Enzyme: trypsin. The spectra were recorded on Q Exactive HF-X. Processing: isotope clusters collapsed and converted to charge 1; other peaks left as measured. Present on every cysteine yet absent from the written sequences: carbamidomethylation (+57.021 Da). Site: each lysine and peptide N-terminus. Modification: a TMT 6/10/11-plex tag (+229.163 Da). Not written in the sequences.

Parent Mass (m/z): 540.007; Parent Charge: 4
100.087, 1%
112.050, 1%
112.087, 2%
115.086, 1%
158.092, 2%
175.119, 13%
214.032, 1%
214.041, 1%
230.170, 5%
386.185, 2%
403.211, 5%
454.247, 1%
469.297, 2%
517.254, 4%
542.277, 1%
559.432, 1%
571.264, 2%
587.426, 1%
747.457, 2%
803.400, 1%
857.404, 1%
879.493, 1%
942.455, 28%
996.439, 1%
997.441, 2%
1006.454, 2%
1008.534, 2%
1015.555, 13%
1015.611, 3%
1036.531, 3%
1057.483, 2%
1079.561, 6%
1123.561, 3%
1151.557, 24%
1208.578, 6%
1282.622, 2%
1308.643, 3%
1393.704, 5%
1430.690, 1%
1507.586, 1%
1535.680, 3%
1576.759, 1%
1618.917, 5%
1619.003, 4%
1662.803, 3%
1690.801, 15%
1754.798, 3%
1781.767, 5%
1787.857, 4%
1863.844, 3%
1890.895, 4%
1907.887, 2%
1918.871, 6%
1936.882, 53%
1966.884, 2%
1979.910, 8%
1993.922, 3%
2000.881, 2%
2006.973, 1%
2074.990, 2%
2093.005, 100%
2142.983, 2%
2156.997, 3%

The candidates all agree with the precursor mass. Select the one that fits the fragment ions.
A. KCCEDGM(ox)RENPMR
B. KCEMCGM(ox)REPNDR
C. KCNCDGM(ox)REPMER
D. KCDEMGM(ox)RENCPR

Answer: A (KCCEDGM(ox)RENPMR).

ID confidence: confident
Fragment assignments:
ion	m/z
imm(R-NH3)	112.087
y1-NH3	158.092
y1	175.119
intact tag	230.170
y3-NH3	386.185
y3	403.211
b3++	454.247
y4	517.254
a1	559.432
b1	587.426
b2	747.457
a3	879.493
y8-CH4SO	942.455
y8	1006.454
a4	1008.534
b4	1036.531
y9-CH4SO	1057.483
a5	1123.561
b5	1151.557
b6	1208.578
b9-CH4SO	1576.759
b10-CH4SO	1690.801
b10	1754.798
b11-CH4SO	1787.857
p	2156.997